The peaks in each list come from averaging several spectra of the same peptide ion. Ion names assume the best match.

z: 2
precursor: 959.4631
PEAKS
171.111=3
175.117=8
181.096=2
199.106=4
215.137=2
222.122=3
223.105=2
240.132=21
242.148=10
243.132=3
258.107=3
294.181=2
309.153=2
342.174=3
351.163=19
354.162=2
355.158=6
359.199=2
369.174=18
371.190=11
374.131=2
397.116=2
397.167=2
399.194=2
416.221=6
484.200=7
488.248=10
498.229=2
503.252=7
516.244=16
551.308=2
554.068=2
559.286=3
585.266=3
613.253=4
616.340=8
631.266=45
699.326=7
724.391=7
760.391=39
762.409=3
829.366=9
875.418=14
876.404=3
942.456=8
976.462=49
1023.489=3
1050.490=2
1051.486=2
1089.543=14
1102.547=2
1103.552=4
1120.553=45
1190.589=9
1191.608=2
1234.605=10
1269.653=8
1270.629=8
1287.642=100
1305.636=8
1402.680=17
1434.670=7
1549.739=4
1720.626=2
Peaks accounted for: 175.117 y1, 359.199 y3, 416.221 y4, 503.252 y5, 616.340 y6, 760.391 y8, 875.418 y9, 976.462 y10, 1089.543 y11, 1190.589 y12, 1287.642 y13, 1402.680 y14, 1549.739 y15, 240.132 b2, 369.174 b3, 516.244 b4, 631.266 b5, 829.366 b7, 942.456 b8, 342.174 y3-NH3, 399.194 y4-NH3, 1270.629 y13-NH3, 222.122 b2-H2O, 223.105 b2-NH3, 351.163 b3-H2O, 498.229 b4-H2O, 613.253 b5-H2O, 699.326 b13-H2O++, 488.248 a4, 171.111 int. PT-CO, 181.096 int. PT-H2O, 199.106 int. PT, 215.137 int. TI, 1191.608 y12 M+1
Peptide: Q(pyro)KEFDPTITDGSLSGPSR, secure, 99%
Intensity explained: 73%; Bonds covered: 14 of 17; Order not fixed by the main ion series: Q1-K2, G11-S12, P16-S17

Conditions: Material from Mus musculus was analysed. The fragments were produced by HCD.